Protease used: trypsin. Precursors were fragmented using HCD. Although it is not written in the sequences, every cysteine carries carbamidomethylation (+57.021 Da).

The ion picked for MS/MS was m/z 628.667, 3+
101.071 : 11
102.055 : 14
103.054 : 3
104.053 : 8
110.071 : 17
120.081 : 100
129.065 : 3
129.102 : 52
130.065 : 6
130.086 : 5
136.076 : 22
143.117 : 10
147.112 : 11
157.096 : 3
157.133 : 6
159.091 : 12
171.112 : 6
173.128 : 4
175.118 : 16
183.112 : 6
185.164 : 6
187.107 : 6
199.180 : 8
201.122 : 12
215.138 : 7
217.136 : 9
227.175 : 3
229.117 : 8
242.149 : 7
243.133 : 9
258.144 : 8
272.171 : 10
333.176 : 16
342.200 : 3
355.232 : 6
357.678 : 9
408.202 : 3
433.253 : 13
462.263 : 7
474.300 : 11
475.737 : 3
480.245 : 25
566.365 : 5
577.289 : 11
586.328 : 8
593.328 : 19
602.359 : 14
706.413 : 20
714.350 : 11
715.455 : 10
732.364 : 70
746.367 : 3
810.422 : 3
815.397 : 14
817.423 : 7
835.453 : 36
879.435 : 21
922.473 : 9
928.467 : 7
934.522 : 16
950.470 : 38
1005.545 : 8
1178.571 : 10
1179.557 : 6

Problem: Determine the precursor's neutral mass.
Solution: 1882.979 Da = 3 × (m/z − 1.00728).

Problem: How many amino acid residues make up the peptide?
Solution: It has 16 residues.

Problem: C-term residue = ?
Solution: Lysine (K).

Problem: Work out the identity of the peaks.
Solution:
- imm. E, 102.055
- imm. F, 120.081
- y1-H2O, 129.102
- y1-NH3, 130.086
- imm. Y, 136.076
- AV-CO internal, 143.117
- y1, 147.112
- AV internal, 171.112
- IL-CO internal, 199.180
- VE-CO internal, 201.122
- EI-CO internal, 215.138
- IL internal, 227.175
- VE internal, 229.117
- EI internal, 243.133
- y2-H2O, 258.144
- y3, 333.176
- VEI internal, 342.200
- b6-H2O++, 357.678
- b3, 433.253
- b8++, 475.737
- y4, 480.245
- y5, 593.328
- y6, 706.413
- b6-H2O, 714.350
- b6, 732.364
- y7, 835.453
- b7, 879.435
- a8, 922.473
- y8, 934.522
- b8, 950.470
- b10, 1178.571

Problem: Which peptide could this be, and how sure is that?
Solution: RIYPSDFAVEILFGEK
Match probability: 99%

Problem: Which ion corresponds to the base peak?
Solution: Ion imm. F is the peak at m/z 120.081: the immonium ion of phenylalanine.